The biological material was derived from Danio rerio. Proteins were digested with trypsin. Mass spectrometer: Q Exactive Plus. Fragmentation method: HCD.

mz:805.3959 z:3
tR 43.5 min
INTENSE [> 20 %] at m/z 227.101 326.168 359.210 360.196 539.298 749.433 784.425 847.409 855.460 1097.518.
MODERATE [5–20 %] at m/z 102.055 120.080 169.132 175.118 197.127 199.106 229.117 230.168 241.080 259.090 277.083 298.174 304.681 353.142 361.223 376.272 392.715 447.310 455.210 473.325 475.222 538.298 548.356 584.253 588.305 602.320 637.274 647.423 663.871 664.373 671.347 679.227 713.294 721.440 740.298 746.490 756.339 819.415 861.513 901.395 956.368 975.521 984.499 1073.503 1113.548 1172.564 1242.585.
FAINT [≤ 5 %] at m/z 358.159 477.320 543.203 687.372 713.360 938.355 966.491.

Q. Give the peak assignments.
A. [(784.425, "y7"), (847.409, "b5"), (539.298, "b3-H3PO4"), (227.101, "internal PE"), (359.210, "b1"), (855.460, "y8"), (749.433, "b5-H3PO4"), (326.168, "internal PEV"), (360.196, "y3"), (819.415, "a5"), (455.210, "internal PEVE"), (175.118, "y1"), (984.499, "y9"), (259.090, "internal EE"), (169.132, "internal PV-CO"), (199.106, "internal PE-CO"), (588.305, "y5"), (102.055, "immonium E"), (197.127, "internal PV"), (392.715, "y7^2"), (1113.548, "y10"), (241.080, "internal EE-H2O"), (475.222, "y4"), (1242.585, "y11"), (230.168, "tag ion"), (229.117, "internal EV"), (584.253, "internal PEVEE"), (637.274, "b3"), (1073.503, "b7"), (1172.564, "b8"), (713.294, "internal PEVEEE"), (975.521, "b7-H3PO4"), (358.159, "internal EVE"), (687.372, "y6"), (966.491, "y9-H2O")]

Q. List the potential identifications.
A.
  (+229.16)-EPT(+79.97)PLPEVEEEAPVIDANR - 99%

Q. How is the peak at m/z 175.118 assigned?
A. The ion at m/z 175.118 is y1, corresponding to the last residue (R), charge 1+.

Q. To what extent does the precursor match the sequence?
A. The expected m/z is 805.3945, making the error +1.7 ppm.